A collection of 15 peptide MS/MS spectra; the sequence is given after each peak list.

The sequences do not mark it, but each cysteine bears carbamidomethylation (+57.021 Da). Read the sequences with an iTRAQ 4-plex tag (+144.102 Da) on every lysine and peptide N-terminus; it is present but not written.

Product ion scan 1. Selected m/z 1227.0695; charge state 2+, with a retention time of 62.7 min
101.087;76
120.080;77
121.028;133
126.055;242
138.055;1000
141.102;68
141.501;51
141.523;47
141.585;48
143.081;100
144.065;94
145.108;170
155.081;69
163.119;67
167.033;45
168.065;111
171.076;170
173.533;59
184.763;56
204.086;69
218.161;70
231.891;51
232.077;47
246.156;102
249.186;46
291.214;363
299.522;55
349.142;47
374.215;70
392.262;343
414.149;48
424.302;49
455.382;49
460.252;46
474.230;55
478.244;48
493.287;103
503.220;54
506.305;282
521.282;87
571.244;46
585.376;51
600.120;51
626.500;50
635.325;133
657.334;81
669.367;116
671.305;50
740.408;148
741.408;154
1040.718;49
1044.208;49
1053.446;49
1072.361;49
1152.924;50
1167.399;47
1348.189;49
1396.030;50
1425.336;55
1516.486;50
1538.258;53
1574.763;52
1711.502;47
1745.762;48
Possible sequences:
1. TQFNNNEYSQDLDAYNTK: 0.99
Fragment ions:
291.214	y1
392.262	y2
506.305	y3
145.108	cleaved tag
740.408	y5
635.325	b4
669.367	y4
493.287	a3
246.156	b1
521.282	b3
120.080	F immonium
218.161	a1
374.215	b2

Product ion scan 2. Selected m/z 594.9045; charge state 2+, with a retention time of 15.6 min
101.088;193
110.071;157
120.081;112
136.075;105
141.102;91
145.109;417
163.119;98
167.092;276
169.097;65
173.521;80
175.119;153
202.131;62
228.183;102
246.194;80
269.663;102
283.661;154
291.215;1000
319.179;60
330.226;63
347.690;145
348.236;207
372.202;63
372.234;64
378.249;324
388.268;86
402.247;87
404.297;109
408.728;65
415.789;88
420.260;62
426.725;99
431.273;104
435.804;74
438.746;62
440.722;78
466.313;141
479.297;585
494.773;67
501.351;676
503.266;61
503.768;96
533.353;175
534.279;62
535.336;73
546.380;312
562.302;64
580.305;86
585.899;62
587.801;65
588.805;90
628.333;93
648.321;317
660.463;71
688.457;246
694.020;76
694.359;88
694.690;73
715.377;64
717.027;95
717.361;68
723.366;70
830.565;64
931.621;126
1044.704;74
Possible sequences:
1. ITGKPIK: 0.95
Fragment ions:
291.215	y1
501.351	y3
145.109	cleaved tag
688.457	b4
466.313	y6^2
931.621	y6
404.297	y2
431.273	internal-TGK
415.789	y5^2
388.268	a3
660.463	a4
830.565	y5
585.899	precursor-18^2

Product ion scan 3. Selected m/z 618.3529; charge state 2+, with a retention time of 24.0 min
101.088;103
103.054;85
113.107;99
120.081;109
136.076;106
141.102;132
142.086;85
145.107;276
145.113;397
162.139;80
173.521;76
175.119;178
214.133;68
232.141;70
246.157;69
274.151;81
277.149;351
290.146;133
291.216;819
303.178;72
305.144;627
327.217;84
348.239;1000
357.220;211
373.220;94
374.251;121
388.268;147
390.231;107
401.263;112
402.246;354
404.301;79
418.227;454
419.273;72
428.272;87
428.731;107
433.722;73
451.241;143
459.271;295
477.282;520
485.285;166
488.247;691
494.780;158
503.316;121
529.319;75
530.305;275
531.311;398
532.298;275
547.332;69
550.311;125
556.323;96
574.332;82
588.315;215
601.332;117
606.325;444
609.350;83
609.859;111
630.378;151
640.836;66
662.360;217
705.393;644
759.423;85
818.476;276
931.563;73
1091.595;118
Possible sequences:
1. CIIVEEGK: 0.99
Fragment ions:
348.239	y2
291.216	y1
705.393	y5
305.144	b1
477.282	y3
418.227	b2
606.325	y4
531.311	b3
277.149	a1
459.271	y3-18
818.476	y6
588.315	y4-18
630.378	b4
503.316	a3
390.231	a2
759.423	b5
609.350	precursor-18^2
931.563	y7

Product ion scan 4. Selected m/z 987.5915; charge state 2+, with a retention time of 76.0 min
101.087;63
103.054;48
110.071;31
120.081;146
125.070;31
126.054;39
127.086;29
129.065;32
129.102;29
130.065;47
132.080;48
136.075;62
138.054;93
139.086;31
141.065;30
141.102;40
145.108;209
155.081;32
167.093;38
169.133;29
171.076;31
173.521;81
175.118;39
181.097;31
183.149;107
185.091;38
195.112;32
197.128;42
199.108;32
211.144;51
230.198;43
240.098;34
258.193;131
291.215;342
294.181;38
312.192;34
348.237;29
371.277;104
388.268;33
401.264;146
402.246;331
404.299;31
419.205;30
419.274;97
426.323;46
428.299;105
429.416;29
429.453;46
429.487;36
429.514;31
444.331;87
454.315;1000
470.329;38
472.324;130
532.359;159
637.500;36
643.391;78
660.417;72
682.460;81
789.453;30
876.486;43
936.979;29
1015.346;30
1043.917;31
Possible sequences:
1. LLTPITTLTSEQIQK: 0.99
Fragment ions:
454.315	b3-18
291.215	y1
402.246	y2-17
145.108	cleaved tag
532.359	y3
401.264	y2-18
258.193	b1
472.324	b3
183.149	internal-PI-28
371.277	b2
419.274	y2
444.331	a3
682.460	b5
643.391	y4-17
660.417	y4
211.144	internal-PI
230.198	a1
876.486	y6
294.181	internal-LTP-18
312.192	internal-LTP
199.108	internal-TP
181.097	internal-TP-18
789.453	y5

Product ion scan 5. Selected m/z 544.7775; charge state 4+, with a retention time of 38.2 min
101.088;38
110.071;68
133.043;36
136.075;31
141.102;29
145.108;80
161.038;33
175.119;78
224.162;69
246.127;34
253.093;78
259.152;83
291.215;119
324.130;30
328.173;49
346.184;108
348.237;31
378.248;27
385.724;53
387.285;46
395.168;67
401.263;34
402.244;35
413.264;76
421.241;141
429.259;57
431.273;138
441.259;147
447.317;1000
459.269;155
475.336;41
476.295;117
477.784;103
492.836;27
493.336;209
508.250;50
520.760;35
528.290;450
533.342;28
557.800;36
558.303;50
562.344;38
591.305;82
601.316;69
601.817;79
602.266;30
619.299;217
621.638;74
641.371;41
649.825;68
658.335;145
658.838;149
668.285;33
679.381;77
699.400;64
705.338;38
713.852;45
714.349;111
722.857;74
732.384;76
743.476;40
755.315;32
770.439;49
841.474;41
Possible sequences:
1. NSLCIENSCIAAHDKR: 0.99
Fragment ions:
447.317	y2
619.299	b4
459.269	b3
658.838	y10^2 isotope
441.259	b3-18
658.335	y10^2
421.241	y6^2
431.273	a3
714.349	y11-17^2
346.184	b2
477.784	y7^2
259.152	b1
591.305	a4
145.108	cleaved tag
601.817	y9^2 isotope
175.119	y1
253.093	internal-HD
732.384	b5
722.857	y11^2
224.162	y2^2
601.316	y9^2
649.825	y10-17^2
110.071	H immonium
395.168	internal-AAHD
699.400	y4
385.724	y5^2
558.303	y8^2 isotope
770.439	y5
328.173	b2-18
713.852	y11-18^2
841.474	y6
562.344	y3
557.800	y8^2
133.043	C(cam) immonium
324.130	internal-AHD

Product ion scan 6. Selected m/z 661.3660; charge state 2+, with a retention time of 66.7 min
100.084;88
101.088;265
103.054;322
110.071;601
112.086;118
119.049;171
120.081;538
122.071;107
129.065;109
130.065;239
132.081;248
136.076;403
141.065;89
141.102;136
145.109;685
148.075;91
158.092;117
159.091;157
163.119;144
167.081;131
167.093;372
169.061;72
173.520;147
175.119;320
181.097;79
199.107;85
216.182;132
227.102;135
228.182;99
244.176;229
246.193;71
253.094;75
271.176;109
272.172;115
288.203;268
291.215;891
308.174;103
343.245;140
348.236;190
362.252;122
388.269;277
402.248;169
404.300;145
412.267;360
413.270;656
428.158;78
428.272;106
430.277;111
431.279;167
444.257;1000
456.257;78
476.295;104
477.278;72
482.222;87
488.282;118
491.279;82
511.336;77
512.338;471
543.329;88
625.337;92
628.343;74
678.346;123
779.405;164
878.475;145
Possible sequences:
1. LADVYQAELR: 0.99
Fragment ions:
444.257	b3
145.109	cleaved tag
136.076	Y immonium
175.119	y1
288.203	y2
779.405	y6
878.475	y7
112.086	R-17 immonium
488.282	y4
158.092	y1-17
271.176	y2-17
543.329	b4

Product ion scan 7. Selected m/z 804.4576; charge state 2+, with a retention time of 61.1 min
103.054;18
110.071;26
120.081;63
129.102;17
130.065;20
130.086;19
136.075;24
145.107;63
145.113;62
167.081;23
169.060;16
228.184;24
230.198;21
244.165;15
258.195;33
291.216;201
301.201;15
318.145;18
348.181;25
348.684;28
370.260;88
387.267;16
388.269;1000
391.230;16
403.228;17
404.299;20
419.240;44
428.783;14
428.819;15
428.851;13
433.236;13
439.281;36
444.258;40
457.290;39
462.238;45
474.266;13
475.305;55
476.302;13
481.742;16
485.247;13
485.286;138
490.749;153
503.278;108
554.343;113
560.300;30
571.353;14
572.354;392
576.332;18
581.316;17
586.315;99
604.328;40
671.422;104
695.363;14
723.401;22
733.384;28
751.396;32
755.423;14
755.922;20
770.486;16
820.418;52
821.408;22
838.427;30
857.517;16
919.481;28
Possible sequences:
1. IMNTFSVVPSPK: 0.99
Fragment ions:
388.269	y2
572.354	y4
291.216	y1
554.343	y4-18
503.278	b3
671.422	y5
586.315	b4-18
370.260	y2-18
120.081	F immonium
475.305	y3
820.418	b6-18
604.328	b4
457.290	y3-18
258.195	b1
751.396	b5
838.427	b6
919.481	b7-18
733.384	b5-18
821.408	b6-17
723.401	a5
230.198	a1
576.332	a4
770.486	y6
857.517	y7

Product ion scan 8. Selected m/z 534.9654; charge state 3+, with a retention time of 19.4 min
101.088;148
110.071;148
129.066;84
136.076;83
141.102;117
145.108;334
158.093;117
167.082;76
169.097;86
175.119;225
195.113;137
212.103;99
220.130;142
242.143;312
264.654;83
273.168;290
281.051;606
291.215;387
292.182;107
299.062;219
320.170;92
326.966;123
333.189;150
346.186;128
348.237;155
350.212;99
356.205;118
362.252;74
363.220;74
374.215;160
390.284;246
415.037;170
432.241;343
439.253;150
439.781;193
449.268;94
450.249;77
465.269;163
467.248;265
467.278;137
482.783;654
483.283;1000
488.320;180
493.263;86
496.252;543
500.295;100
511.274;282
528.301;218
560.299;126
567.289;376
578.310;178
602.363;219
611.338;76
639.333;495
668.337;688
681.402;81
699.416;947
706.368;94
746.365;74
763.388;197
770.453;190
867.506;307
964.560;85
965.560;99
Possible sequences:
1. QTHQPPAPNSLIR: 0.99
Fragment ions:
483.283	a3
699.416	y6
482.783	y9^2
639.333	b4
145.108	cleaved tag
867.506	y8
273.168	b1
511.274	b3
175.119	y1
602.363	y5
770.453	y7
488.320	y4
374.215	b2
110.071	H immonium
195.113	internal-PP
356.205	b2-18
141.102	internal-PA-28
158.093	y1-17
212.103	internal-PN
350.212	y6^2
965.560	y9 isotope
320.170	b4^2
169.097	internal-PA
493.263	b3-18
964.560	y9
681.402	y6-18
611.338	a4

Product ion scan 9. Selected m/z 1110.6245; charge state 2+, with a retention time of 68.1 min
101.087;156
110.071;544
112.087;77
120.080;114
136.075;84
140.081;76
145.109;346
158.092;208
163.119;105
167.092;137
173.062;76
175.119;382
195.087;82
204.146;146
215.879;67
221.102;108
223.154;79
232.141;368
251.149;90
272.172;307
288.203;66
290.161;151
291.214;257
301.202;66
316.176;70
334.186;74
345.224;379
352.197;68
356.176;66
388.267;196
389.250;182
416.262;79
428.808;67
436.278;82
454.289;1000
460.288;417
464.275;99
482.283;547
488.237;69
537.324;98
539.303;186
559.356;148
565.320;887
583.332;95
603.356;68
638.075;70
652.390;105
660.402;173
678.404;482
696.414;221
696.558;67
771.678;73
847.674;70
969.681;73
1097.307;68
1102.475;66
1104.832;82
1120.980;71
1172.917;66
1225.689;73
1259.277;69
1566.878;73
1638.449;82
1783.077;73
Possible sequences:
1. SLHTLFGDKLCTVATLR: 0.99
Fragment ions:
454.289	a3
565.320	b4-18
482.283	b3
110.071	H immonium
678.404	b5-18
460.288	y4
175.119	y1
345.224	b2
232.141	b1
145.109	cleaved tag
696.414	b5
158.092	y1-17
389.250	y3
660.402	y6
559.356	y5
204.146	a1
120.080	F immonium
464.275	b3-18
583.332	b4
251.149	internal-LH
223.154	internal-LH-28
112.087	R-17 immonium
334.186	internal-LHT-18
352.197	internal-LHT
603.356	y9^2
288.203	y2

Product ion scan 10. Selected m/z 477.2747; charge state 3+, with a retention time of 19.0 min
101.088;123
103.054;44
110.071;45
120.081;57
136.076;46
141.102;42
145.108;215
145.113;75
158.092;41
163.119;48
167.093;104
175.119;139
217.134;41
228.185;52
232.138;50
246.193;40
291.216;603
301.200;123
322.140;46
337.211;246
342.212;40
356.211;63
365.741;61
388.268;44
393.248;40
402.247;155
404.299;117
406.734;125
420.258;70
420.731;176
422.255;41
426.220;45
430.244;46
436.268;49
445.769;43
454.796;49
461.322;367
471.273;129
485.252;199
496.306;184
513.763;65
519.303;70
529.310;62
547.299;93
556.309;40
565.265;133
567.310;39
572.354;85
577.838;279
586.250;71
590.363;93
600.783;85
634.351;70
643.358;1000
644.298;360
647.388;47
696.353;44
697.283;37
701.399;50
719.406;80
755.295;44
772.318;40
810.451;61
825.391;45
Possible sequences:
1. MYKEEGLK: 0.99
Fragment ions:
291.216	y1
461.322	y3
577.838	y7^2
485.252	b5^2
496.306	y6^2
420.731	b4^2
471.273	precursor-18^3
404.299	y2
590.363	y4
572.354	y4-18
719.406	y5
513.763	b6^2
356.211	b3^2
701.399	y5-18
136.076	Y immonium

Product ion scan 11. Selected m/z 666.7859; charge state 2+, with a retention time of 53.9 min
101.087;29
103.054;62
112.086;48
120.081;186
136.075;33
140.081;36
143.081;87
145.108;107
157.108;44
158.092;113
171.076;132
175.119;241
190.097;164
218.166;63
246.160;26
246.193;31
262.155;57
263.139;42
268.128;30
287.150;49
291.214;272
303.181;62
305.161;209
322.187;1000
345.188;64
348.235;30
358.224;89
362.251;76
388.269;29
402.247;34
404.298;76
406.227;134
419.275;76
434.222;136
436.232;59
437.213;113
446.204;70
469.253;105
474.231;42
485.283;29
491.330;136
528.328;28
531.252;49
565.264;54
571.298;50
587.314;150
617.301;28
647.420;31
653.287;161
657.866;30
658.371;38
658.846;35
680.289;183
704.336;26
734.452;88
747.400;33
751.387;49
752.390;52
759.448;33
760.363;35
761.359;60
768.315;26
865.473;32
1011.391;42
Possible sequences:
1. TGMMDTDDFR: 0.99
Fragment ions:
322.187	y2
175.119	y1
305.161	y2-17
120.081	F immonium
680.289	b5
653.287	y5
434.222	b3
406.227	a3
158.092	y1-17
437.213	y3
145.108	cleaved tag
218.166	a1
303.181	b2
565.264	b4
112.086	R-17 immonium
157.108	y1-18
1011.391	b8
768.315	y6
246.160	b1

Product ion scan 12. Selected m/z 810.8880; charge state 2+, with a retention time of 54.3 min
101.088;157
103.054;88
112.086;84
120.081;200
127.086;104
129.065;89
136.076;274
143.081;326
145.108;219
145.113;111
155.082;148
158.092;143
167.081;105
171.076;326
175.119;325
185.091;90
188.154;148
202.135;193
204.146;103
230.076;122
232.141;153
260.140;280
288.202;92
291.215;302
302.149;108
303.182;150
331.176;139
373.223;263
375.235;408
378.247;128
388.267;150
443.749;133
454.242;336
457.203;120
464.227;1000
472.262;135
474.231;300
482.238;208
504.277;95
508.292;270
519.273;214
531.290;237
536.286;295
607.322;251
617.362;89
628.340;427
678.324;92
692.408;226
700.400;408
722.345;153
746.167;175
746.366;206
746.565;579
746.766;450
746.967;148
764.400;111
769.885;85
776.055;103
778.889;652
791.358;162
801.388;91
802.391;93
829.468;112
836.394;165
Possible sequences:
1. SYSPYDM(ox)LESIR: 0.99
Fragment ions:
464.227	b3-18
778.889	precursor-64^2
700.400	y6-64
375.235	y3
454.242	a3
175.119	y1
136.076	Y immonium
145.108	cleaved tag
482.238	b3
232.141	b1
158.092	y1-17
764.400	y6
204.146	a1
504.277	y4
288.202	y2
617.362	y5
112.086	R-17 immonium

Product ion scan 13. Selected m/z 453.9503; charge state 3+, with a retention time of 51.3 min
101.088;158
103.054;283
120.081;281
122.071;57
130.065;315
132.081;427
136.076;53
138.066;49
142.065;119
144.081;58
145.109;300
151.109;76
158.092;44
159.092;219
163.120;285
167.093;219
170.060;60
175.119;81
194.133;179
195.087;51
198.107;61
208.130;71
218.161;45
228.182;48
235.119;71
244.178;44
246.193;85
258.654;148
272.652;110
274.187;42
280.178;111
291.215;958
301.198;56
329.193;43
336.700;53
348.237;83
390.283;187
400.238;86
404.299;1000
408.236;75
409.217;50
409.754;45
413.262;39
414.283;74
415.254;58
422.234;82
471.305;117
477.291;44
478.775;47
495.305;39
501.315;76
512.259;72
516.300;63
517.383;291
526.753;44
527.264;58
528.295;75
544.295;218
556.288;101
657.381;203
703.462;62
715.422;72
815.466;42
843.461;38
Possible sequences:
1. RNEIWLLK: 0.99
Fragment ions:
404.299	y2
291.215	y1
145.109	cleaved tag
517.383	y3
159.092	W immonium
544.295	b3
657.381	b4
272.652	b3^2
422.234	b5^2
151.109	b1^2
208.130	b2^2
516.300	a3
703.462	y4
415.254	b2
527.264	b3-17
478.775	b6^2
329.193	b4^2
274.187	y1-17
815.466	a5
843.461	b5

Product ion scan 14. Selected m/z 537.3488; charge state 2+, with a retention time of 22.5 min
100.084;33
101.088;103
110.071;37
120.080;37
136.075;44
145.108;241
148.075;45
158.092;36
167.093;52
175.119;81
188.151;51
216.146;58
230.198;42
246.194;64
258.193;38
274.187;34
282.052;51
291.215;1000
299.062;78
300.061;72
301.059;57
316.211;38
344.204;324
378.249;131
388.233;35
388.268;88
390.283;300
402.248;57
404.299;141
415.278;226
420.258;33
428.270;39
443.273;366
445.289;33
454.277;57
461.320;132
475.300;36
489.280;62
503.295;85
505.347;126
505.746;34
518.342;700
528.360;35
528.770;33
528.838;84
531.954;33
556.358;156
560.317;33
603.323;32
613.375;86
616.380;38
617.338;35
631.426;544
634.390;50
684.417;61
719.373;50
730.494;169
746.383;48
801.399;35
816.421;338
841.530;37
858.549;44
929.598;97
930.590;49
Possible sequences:
1. AQVLGAVK: 0.99
Fragment ions:
291.215	y1
518.342	y4
631.426	y5
443.273	b3
344.204	b2
390.283	y2
145.108	cleaved tag
415.278	a3
730.494	y6
556.358	b4
461.320	y3
613.375	b5
528.838	precursor-17^2
684.417	b6
216.146	b1
188.151	a1
858.549	y7
841.530	y7-17
528.360	a4
274.187	y1-17

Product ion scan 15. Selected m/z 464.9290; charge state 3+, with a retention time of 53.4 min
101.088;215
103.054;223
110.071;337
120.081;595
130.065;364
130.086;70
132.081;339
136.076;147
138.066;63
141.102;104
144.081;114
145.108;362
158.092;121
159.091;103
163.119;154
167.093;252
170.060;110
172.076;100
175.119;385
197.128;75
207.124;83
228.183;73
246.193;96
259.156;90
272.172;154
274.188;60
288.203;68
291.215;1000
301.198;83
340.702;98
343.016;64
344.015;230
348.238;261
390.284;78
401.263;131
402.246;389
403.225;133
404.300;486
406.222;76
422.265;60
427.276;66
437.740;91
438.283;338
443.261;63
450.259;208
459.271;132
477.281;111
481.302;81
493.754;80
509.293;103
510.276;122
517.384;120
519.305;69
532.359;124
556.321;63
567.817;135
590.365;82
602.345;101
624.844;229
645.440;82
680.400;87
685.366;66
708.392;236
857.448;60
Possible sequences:
1. NFITAEELRR: 0.90
Fragment ions:
120.081	F immonium
175.119	y1
145.108	cleaved tag
567.817	y9^2
158.092	y1-17
602.345	b4-18
437.740	y7^2
259.156	b1
406.222	b2
519.305	b3
685.366	y5-17
427.276	y3-17
556.321	y4-17
857.448	y7-17

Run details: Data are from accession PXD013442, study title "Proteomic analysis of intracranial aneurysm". Source organism: Homo sapiens. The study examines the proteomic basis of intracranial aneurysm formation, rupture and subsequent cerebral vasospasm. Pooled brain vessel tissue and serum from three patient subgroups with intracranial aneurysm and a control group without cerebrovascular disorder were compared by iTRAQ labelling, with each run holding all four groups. The sample: material: brain vessel tissue; groups in itraq mix: control and three intracranial aneurysm subgroups (pooled). The protein sample was treated with trypsin for digestion. Acquisition: HCD on LTQ Orbitrap.